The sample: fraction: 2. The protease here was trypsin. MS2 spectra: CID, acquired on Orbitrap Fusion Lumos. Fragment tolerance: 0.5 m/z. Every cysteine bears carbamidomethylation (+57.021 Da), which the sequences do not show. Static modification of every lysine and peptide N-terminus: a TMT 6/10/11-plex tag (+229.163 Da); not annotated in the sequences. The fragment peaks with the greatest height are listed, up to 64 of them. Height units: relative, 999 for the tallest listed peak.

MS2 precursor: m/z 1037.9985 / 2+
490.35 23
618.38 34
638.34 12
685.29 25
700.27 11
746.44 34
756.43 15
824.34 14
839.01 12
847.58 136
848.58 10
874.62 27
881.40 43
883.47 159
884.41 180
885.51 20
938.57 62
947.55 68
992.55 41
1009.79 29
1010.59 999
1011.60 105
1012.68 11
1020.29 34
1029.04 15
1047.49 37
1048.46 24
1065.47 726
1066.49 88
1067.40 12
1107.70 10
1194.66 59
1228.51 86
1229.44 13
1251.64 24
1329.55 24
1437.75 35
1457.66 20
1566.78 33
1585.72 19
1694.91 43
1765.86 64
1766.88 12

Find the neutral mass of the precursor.
2073.982 Da [(m/z − 1.00728) × 2].

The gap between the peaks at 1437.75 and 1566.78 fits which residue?
Subtraction gives 129.03, which matches the residue mass of glutamate (E) (129.04).

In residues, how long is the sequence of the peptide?
Residues: 16.

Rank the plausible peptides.
FIQQTYPSGGEEQAQY
How sure: 0.99

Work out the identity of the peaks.
638.34: y5
824.34: y7
881.40: y8
1065.47: y10
1228.51: y11
1329.55: y12
490.35: b2
618.38: b3
746.44: b4
847.58: b5
1010.59: b6
1194.66: b8
1251.64: b9
1437.75: b11
1566.78: b12
1694.91: b13
1765.86: b14
1047.49: y10-H2O
992.55: b6-H2O
848.58: b5 M+1
1011.60: b6 M+1
1066.49: y10 M+1
1229.44: y11 M+1
1766.88: b14 M+1

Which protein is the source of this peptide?
Programmed cell death 6-interacting protein (PDCD6IP, Q8WUM4), residues 24 to 39.

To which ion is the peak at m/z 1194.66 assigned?
m/z 1194.66 is due to b8, that is, the first 8 residues (FIQQTYPS), charge 1+.